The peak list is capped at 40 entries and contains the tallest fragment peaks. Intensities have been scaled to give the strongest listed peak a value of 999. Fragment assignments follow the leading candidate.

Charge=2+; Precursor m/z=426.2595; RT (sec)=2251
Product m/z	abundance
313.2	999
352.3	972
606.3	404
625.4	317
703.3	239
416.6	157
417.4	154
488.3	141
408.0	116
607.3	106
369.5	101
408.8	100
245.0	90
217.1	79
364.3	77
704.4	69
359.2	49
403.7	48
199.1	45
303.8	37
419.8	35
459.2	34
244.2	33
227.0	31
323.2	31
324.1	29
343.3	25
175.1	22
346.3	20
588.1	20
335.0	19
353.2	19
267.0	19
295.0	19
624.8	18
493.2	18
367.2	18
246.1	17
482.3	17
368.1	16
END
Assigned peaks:
ion	m/z
y1 +R	175.1
y3 +LA	359.2
y4 +E	488.3
y4++	245.0
y5 +H	625.4
y5++	313.2
b2 +II	227.0
b3 +H	364.3
b5 +EL	606.3
b3-H2O	346.3
a2	199.1
Proposed peptide: IIHELAR (99%)
Mods: none; Molecular formula: C38H66N12O10; Calculated monoisotopic mass: 850.5025 Da; Precursor mass error: +2.3 ppm; Matched intensity: 46%; Bond coverage: 5 of 6; Source protein: Ankyrin repeat domain-containing protein 55 (ANKRD55, Q3KP44); Species: Homo sapiens

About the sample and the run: Species of origin: Homo sapiens. The sample: strain: HEK293; material: cells; genotype: overexpression of FLAG-ANKRD55 isoform 001; extract: total protein extract, FLAG immunoprecipitate; method: nanoLC-MS/MS, LTQ Orbitrap XL, DDA CID. Digestion: trypsin. Fragmentation = CID. Expect fragment mass errors of up to 0.5 m/z.